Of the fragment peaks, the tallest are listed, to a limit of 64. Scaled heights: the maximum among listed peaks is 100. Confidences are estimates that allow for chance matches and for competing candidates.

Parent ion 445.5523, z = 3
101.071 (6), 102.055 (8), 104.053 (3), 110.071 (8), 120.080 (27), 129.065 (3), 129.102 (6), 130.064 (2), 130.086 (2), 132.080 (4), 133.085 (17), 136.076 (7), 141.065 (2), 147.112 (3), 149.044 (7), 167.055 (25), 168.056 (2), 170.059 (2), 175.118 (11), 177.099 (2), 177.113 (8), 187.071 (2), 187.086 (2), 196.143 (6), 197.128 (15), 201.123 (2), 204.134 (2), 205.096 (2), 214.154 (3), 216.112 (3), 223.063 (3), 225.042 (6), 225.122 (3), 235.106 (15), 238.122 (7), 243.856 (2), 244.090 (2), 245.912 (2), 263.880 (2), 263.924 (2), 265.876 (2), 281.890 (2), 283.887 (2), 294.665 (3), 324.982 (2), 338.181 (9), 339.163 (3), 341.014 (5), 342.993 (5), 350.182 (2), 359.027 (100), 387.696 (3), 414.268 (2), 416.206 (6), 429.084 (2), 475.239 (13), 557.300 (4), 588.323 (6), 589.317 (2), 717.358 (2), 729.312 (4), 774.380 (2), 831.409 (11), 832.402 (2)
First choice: QLDFGGEIHYR - very strong
Calculated monoisotopic mass: 1333.6415 Da
Precursor error: -4.8 ppm
Cleavages seen: 7 of 10
Taxon: Nitrospira moscoviensis
Precursor neutral mass: 1333.635 Da
Ion assignments:
  101.071 a_1
  102.055 imm E
  110.071 imm H
  120.080 imm F
  136.076 imm Y
  175.118 y_1
  214.154 a_2
  225.122 b_2-17
  238.122 y_3^2+
  244.090 internal GGE
  294.665 y_4^2+
  338.181 y_2
  339.163 b_3-18
  350.182 y_5-18^2+
  387.696 y_6^2+
  416.206 y_7^2+
  475.239 y_3
  588.323 y_4
  717.358 y_5
  729.312 b_7-18
  774.380 y_6
  831.409 y_7

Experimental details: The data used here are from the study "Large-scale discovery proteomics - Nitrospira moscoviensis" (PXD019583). Sample origin: Nitrospira moscoviensis. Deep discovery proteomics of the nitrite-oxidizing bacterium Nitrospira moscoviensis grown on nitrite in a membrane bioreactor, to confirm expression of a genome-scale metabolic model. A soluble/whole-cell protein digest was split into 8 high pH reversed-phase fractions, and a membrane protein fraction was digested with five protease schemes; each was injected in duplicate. Sample conditions: run type: fraction series; strain: M-1; genome: NZ_CP011801.1; material: cells; medium: NOB mineral salts medium with nitrite; setting: membrane bioreactor, steady state; extract: soluble protein fraction, high pH reversed-phase fractionated; fraction: high pH fraction 3. Protease: trypsin. MS/MS acquired on Q Exactive.